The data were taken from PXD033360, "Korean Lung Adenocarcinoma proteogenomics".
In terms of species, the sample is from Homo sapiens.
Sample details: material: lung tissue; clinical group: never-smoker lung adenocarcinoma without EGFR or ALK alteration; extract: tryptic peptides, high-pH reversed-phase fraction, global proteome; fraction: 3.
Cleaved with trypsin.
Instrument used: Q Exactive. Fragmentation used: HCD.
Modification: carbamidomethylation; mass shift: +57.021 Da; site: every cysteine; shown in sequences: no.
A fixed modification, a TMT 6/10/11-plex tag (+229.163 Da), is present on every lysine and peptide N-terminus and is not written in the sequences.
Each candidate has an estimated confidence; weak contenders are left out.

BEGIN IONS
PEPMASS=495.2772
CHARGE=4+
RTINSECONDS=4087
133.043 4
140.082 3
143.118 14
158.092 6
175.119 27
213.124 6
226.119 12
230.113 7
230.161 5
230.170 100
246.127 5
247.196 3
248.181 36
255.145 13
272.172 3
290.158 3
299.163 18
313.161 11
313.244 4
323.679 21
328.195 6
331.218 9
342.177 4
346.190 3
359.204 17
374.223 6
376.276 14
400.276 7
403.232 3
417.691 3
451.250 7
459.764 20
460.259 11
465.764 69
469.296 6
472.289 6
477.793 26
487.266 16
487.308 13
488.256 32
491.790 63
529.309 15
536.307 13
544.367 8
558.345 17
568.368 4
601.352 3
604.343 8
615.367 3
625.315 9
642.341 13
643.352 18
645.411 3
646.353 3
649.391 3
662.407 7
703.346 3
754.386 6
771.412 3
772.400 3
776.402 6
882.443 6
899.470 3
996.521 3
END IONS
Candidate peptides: {"EEHKPQQNGISPR": "99%"}
Mods: only the fixed ones | Share of listed intensity explained: 48% | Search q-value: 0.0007 | Order not fixed by the main ion series: E1-E2
Matched peaks: 158.092 [y1-17], 175.119 [y1], 230.170 [tag ion], 255.145 [y2-17], 272.172 [y2], 313.161 [b3^2+], 328.195 [b4^3+], 331.218 [a1], 342.177 [y3-17], 359.204 [y3], 403.232 [b6^3+], 460.259 [a2], 472.289 [y4], 488.256 [b2], 491.790 [b4^2+], 529.309 [y5], 604.343 [b6^2+], 625.315 [b3], 643.352 [y6], 754.386 [y7-17], 771.412 [y7], 882.443 [y8-17], 899.470 [y8], 996.521 [y9]